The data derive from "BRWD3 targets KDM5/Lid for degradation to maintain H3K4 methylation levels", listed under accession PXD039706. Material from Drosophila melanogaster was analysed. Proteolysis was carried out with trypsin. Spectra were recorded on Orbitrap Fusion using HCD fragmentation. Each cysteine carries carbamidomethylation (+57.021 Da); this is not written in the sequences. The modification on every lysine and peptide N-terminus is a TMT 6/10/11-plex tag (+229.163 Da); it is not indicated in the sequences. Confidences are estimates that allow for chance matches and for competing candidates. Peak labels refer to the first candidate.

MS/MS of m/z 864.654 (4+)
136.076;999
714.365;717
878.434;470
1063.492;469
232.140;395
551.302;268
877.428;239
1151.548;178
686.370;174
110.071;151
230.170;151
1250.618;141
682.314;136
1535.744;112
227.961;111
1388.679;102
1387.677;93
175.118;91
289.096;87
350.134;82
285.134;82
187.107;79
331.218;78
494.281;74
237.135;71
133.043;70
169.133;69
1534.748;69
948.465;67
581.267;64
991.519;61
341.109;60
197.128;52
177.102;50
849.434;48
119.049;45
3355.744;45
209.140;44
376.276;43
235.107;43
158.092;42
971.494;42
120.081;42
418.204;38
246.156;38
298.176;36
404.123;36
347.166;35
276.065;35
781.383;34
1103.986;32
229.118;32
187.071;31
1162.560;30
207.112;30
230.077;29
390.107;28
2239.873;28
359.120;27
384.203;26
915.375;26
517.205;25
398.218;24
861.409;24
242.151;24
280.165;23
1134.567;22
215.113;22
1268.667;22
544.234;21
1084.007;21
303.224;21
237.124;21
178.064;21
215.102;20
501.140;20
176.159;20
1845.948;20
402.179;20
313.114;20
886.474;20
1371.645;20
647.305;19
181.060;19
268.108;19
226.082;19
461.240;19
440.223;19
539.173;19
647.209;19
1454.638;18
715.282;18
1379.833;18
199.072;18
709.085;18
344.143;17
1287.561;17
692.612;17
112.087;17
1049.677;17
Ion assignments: 175.118 -> y1 | 232.140 -> y2 | 347.166 -> y3 | 418.204 -> y4 | 581.267 -> y5 | 682.314 -> y6 | 781.383 -> y7 | 878.434 -> y8 | 991.519 -> y9 | 1151.548 -> y10 | 1250.618 -> y11 | 1387.677 -> y12 | 1534.748 -> y13 | 331.218 -> b1 | 494.281 -> b2 | 551.302 -> b3 | 714.365 -> b4 | 877.428 -> b5 | 948.465 -> b6 | 1063.492 -> b7 | 1162.560 -> b8 | 158.092 -> y1-NH3 | 215.113 -> y2-NH3 | 861.409 -> y8-NH3 | 303.224 -> a1 | 686.370 -> a4 | 849.434 -> a5 | 1134.567 -> a8 | 169.133 -> internal PV-CO | 187.071 -> internal AD | 187.107 -> internal DV-CO | 197.128 -> internal PV | 207.112 -> internal YA-CO | 209.140 -> internal HV-CO | 215.102 -> internal DV | 229.118 -> internal VE | 230.077 -> internal ND | 235.107 -> internal YA | 237.135 -> internal HV | 242.151 -> internal QI | 276.065 -> internal DC | 280.165 -> internal PVT-H2O | 285.134 -> internal FH | 289.096 -> internal CQ | 298.176 -> internal PVT | 341.109 -> internal END-H2O | 344.143 -> internal DVE | 350.134 -> internal YAD | 359.120 -> internal END | 384.203 -> internal FHV | 390.107 -> internal NDC | 398.218 -> internal IFH | 402.179 -> internal CQI | 404.123 -> internal DCQ | 461.240 -> internal PVTY | 517.205 -> internal DCQI | 544.234 -> internal FHVC | 647.305 -> internal PVTYAD | 110.071 -> immonium H | 112.087 -> immonium R-NH3 | 120.081 -> immonium F | 133.043 -> immonium C(cam) | 136.076 -> immonium Y | 230.170 -> cleaved tag | 1388.679 -> y12 13C | 1535.744 -> y13 13C
Sequence: TYGYYADVENDCQIFHVCLPVTYADGR
Posterior probability: 99%
Alternatives: none
PTMs: only the fixed ones
Elemental formula: C151[13C]4H224N37[15N]O48S2
Bonds covered: 21 of 26
Taxon: Drosophila melanogaster